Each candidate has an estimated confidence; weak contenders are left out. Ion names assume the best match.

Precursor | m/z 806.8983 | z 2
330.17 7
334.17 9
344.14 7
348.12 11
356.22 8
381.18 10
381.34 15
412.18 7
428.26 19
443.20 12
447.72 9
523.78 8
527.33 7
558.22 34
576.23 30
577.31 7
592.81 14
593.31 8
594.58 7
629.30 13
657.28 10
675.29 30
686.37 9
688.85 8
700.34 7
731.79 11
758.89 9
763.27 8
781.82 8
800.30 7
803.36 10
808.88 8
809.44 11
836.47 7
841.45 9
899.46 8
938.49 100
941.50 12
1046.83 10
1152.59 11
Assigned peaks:
330.17,b3
348.12,internal TMD
412.18,internal PAQD
428.26,y4
443.20,b4-H2O
527.33,y5
558.22,b5-H2O
576.23,b5
657.28,b6-H2O
675.29,b6
841.45,y8
938.49,y9
1152.59,y11
Proposed peptides:
* EVTMDVPAQDVPGVR (0.99)
Chemical formula: C68H113N19O24S | Calculated mass: 1611.7927 Da | Backbone bonds with an ion: 7 of 14 | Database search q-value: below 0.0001

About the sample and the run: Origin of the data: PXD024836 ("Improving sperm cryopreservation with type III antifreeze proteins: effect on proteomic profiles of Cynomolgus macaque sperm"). The sample: organism: Macaca fascicularis; material: sperm. Protein cleavage by trypsin. Instrument | timsTOF Pro.